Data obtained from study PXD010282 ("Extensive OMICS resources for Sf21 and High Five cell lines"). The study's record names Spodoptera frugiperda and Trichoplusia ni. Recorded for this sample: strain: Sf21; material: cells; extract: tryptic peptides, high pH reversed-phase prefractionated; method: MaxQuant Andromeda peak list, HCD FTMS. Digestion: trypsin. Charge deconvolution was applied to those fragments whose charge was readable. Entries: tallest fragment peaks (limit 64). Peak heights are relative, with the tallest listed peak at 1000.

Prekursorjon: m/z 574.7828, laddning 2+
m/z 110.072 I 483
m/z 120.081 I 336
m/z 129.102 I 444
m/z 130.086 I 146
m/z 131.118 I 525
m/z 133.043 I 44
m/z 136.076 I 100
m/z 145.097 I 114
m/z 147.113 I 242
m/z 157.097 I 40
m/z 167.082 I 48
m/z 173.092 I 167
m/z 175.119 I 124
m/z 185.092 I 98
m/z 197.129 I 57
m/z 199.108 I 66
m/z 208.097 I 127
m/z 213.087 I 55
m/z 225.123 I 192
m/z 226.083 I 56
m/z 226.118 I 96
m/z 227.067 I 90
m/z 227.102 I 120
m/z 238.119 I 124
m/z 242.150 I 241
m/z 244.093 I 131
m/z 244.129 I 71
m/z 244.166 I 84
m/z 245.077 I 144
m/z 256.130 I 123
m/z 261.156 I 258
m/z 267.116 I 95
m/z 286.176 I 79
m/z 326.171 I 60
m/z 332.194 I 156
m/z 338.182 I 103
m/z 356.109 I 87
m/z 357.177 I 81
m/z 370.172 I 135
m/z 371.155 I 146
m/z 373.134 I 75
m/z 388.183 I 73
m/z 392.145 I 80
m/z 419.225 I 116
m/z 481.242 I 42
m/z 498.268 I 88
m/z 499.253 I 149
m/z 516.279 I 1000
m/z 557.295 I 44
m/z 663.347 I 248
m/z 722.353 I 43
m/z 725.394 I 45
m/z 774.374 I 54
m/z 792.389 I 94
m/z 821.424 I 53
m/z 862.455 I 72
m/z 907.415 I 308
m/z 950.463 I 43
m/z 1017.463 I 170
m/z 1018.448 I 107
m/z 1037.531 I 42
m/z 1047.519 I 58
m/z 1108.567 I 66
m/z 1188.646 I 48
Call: IQDEFPSANK
Confidence in the match: almost certain
Also possible: none
Precursor mass error: +0.1 ppm
Bond coverage: 8 of 9
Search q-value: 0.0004
Annotation: 120.081 imm. F; 129.102 y1-H2O; 130.086 y1-NH3; 147.113 y1; 157.097 internal PS-CO; 167.082 internal PS-H2O; 185.092 internal PS; 225.123 b2-NH3; 227.067 internal DE-H2O; 238.119 internal PSA-H2O; 242.150 b2; 244.093 internal QD; 244.129 y2-NH3; 245.077 internal DE; 256.130 internal PSA; 261.156 y2; 332.194 y3; 357.177 b3; 370.172 internal PSAN; 373.134 internal QDE; 388.183 y7-NH3^2; 392.145 internal DEF; 419.225 y4; 498.268 y5-H2O; 499.253 y5-NH3; 516.279 y5; 663.347 y6; 774.374 y7-H2O; 792.389 y7; 907.415 y8; 1017.463 y9-H2O; 1018.448 y9-NH3